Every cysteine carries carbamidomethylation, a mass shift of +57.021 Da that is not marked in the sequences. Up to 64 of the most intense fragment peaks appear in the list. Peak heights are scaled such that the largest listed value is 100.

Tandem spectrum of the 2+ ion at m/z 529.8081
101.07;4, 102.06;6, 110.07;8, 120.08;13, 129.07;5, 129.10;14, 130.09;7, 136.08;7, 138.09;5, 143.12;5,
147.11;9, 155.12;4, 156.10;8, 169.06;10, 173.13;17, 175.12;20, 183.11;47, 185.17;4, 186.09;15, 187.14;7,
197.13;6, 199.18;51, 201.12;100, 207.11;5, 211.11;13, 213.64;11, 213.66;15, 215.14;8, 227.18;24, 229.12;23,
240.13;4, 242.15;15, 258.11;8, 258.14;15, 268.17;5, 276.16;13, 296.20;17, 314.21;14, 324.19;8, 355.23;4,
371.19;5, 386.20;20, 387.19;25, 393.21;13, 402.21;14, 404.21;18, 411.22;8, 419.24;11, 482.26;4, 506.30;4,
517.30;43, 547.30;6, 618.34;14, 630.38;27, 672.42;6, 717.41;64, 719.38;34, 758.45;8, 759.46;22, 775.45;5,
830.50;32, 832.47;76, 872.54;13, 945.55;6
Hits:
- EVLSLLQEK 99%
Error: -0.3 ppm | Explained intensity: 54% | Bond coverage: 7 of 8 | Organism: Homo sapiens | Measured neutral mass: 1057.602 Da | Order taken from the database: E1-V2
Labelled peaks:
* 201.12 = a2
* 717.41 = y6
* 199.18 = int(LL-CO)
* 517.30 = y4
* 830.50 = y7
* 630.38 = y5
* 387.19 = y3-NH3
* 227.18 = int(LL)
* 229.12 = b2
* 386.20 = y3-H2O
* 404.21 = y3
* 242.15 = int(LQ)
* 258.14 = y2-H2O
* 129.10 = y1-H2O
* 314.21 = a3
* 276.16 = y2
* 211.11 = b2-H2O
* 147.11 = y1
* 258.11 = int(QE)
* 324.19 = b3-H2O
* 411.22 = b4-H2O
* 130.09 = y1-NH3
* 102.06 = a1
* 371.19 = int(LQE)
* 355.23 = int(LLQ)
* 101.07 = immonium Q

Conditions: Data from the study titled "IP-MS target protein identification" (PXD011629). Experimental condition: material: SDS-PAGE gel band of immunoprecipitate; treatment: immunoprecipitation with monoclonal antibody; extract: antibody pull-down, in-gel digest. Proteins were proteolysed with trypsin. Acquired with HCD fragmentation.